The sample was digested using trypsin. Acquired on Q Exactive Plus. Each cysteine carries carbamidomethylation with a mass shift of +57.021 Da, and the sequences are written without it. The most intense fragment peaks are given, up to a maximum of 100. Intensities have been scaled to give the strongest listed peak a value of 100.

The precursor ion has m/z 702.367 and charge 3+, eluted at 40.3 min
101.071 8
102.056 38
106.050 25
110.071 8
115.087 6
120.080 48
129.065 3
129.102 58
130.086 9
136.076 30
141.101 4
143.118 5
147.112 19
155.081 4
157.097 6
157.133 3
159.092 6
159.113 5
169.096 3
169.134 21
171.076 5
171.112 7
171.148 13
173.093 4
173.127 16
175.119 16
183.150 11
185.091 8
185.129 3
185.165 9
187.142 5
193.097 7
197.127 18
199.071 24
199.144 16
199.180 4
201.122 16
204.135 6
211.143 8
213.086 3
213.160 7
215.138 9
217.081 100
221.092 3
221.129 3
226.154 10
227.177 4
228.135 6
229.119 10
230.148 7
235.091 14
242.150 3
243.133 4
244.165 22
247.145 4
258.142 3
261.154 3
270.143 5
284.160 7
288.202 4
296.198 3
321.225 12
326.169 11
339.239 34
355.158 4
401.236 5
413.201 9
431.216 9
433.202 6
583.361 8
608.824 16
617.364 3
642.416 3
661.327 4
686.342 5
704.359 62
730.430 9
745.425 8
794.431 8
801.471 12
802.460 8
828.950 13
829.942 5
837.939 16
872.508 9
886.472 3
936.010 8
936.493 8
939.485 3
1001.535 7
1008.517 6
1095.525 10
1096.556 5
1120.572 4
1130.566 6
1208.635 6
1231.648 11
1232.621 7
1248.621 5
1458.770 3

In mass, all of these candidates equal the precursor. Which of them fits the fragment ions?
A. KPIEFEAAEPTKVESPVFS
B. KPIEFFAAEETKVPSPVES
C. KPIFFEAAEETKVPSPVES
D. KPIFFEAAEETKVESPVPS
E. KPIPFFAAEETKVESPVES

The answer is E, KPIPFFAAEETKVESPVES. Tally of matched b and y ions: 4 for A, 9 for B, 9 for C, 3 for D and 17 for E.

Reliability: firm
What each peak is: 102.056 Imm-E | 106.050 y1 | 120.080 Imm-F | 217.081 y2-H2O | 226.154 b2 | 235.091 y2 | 284.160 internal-SPV | 321.225 b3-H2O | 326.169 internal-PVE | 339.239 b3 | 401.236 b7++ | 413.201 y4-H2O | 431.216 y4 | 583.361 b5 | 730.430 b6 | 794.431 b14++ | 801.471 b7 | 828.950 b15-H2O++ | 837.939 b15++ | 872.508 b8 | 886.472 b16++ | 936.010 b17++ | 1001.535 b9 | 1130.566 b10 | 1231.648 b11